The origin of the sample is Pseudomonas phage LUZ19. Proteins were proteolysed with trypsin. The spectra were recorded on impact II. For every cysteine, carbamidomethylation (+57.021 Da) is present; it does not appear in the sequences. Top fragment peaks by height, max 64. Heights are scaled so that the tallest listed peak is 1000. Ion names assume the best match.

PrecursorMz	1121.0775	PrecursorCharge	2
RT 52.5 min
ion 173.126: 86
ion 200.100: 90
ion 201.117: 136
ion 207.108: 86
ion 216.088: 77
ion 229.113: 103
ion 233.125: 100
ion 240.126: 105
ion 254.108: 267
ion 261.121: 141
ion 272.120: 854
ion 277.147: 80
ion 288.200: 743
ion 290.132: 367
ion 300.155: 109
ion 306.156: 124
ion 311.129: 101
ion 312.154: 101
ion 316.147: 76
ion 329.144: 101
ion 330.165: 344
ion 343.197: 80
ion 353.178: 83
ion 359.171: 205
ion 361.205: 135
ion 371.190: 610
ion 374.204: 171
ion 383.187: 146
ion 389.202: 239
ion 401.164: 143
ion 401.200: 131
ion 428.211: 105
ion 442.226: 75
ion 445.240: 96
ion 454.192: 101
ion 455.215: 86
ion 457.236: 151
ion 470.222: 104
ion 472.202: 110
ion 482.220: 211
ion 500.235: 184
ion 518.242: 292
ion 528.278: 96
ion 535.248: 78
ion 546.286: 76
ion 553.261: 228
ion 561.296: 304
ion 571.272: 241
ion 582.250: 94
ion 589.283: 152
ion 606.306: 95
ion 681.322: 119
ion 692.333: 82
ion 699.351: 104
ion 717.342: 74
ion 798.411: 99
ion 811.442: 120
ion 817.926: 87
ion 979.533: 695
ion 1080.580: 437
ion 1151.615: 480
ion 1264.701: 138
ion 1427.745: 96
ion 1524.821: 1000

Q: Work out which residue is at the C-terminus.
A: R = arginine.

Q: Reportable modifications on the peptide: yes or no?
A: Modifications to report: none.

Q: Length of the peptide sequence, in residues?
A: The peptide is 21 residues long.

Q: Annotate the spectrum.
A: [(288.20, "y2"), (561.30, "y5"), (811.44, "y7"), (979.53, "y9"), (1080.58, "y10"), (1151.62, "y11"), (1264.70, "y12"), (1524.82, "y14"), (290.13, "b3"), (389.20, "b4"), (518.24, "b5"), (589.28, "b6"), (717.34, "b7"), (457.24, "y4-17"), (681.32, "y6-17"), (817.93, "y15-18(2+)"), (272.12, "b3-18"), (371.19, "b4-18"), (500.24, "b5-18"), (571.27, "b6-18"), (361.21, "a4"), (261.12, "int. PY"), (300.16, "int. VEA"), (312.15, "int. TVE-18"), (329.14, "int. EAQ"), (330.17, "int. TVE"), (401.20, "int. TVEA"), (428.21, "int. VEAQ")]

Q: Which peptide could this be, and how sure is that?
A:
1. STTVEAQPYLATPAIHSADLR (99%)

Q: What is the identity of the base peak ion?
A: Ion: y14. m/z: 1524.821. Corresponds to the last 14 residues (PYLATPAIHSADLR), charge 1+.

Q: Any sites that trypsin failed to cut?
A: The peptide contains none.